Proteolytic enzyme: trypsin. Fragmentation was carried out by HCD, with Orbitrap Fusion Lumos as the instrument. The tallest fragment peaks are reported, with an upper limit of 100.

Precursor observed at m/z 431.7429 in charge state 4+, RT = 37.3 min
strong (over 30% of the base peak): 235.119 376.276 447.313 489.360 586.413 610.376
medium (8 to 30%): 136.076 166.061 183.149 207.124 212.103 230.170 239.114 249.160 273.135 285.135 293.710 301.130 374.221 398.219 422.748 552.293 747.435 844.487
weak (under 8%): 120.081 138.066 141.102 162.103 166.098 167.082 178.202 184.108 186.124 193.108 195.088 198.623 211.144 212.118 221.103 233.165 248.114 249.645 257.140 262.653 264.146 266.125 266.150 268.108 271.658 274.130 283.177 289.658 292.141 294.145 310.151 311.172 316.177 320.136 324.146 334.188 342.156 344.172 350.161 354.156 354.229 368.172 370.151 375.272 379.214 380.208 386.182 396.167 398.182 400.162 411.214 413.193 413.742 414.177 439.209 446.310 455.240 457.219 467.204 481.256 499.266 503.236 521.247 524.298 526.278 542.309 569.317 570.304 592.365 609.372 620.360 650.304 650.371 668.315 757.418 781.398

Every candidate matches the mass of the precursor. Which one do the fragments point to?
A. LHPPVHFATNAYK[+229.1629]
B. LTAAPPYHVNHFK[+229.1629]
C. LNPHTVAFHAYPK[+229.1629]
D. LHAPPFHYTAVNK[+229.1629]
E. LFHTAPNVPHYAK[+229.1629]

Best fit: E

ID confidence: 99%
Assigned peaks:
* 376.276 = y1
* 447.313 = y2
* 610.376 = y3
* 747.435 = y4
* 374.221 = y4^2
* 844.487 = y5
* 422.748 = y5^2
* 398.219 = b3
* 499.266 = b4
* 570.304 = b5
* 781.398 = b7
* 592.365 = y3-18
* 569.317 = y8-17^2
* 380.208 = b3-18
* 481.256 = b4-18
* 552.293 = b5-18
* 233.165 = a2
* 542.309 = a5
* 184.108 = int. PN-28
* 207.124 = int. PH-28
* 212.103 = int. PN
* 221.103 = int. HT-18
* 235.119 = int. PH
* 239.114 = int. HT
* 257.140 = int. FH-28
* 273.135 = int. HY-28
* 285.135 = int. FH
* 292.141 = int. HTA-18
* 301.130 = int. HY
* 310.151 = int. HTA
* 311.172 = int. PNV
* 334.188 = int. VPH
* 368.172 = int. FHT-18
* 386.182 = int. FHT
* 398.182 = int. PHY
* 457.219 = int. FHTA
* 120.081 = imm(F)
* 136.076 = imm(Y)
* 230.170 = cleaved tag